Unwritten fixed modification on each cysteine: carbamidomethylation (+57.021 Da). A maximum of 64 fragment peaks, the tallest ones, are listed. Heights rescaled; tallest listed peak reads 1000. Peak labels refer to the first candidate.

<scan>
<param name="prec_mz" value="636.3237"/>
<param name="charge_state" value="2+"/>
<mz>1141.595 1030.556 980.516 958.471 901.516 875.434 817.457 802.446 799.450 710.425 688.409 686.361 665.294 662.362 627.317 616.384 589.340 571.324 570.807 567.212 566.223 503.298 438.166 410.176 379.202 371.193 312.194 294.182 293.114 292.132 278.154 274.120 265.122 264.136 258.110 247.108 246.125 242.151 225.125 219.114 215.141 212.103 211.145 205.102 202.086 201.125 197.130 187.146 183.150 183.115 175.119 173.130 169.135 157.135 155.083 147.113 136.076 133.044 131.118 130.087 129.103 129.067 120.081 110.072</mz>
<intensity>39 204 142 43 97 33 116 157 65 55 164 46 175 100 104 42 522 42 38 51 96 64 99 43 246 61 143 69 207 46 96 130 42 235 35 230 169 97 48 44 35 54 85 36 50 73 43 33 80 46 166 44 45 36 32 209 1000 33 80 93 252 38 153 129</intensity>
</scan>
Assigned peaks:
129.103 → y(1)-H2O
130.087 → y(1)-NH3
136.076 → immonium Y
147.113 → y(1)
169.135 → int. VP-CO
183.150 → int. PI-CO
187.146 → int. IT-CO
197.130 → int. VP
211.145 → int. PI
215.141 → int. IT
264.136 → a(2)
274.120 → b(2)-H2O
278.154 → y(2)
292.132 → b(2)
293.114 → int. YE
294.182 → int. PIT-H2O
312.194 → int. PIT
379.202 → y(3)
438.166 → b(3)-NH3
566.223 → b(4)-H2O
567.212 → b(4)-NH3
571.324 → y(5)-H2O
589.340 → y(5)
627.317 → p-H2O++
665.294 → b(5)-H2O
688.409 → y(6)
817.457 → y(7)
875.434 → b(7)-H2O
980.516 → y(8)
Best hit: QYYEVPITMK
Match confidence: high
Molecular formula: C59H90N12O17S
Calculated mass: 1270.6268 Da
Intensity explained: 63%
Backbone bonds with an ion: 7 of 9
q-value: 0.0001
Observed mass: 1270.633 Da
Order taken from the database: Q1-Y2, P6-I7

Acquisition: Biological source: Homo sapiens. Experimental condition: material: integrin adhesion complexes from keratinocytes; time: 72 h culture; extract: DTBP-crosslinked integrin adhesion complex isolation, in-gel trypsin digestion. Digestion: trypsin. The experiment used Q Exactive HF as its mass spectrometer.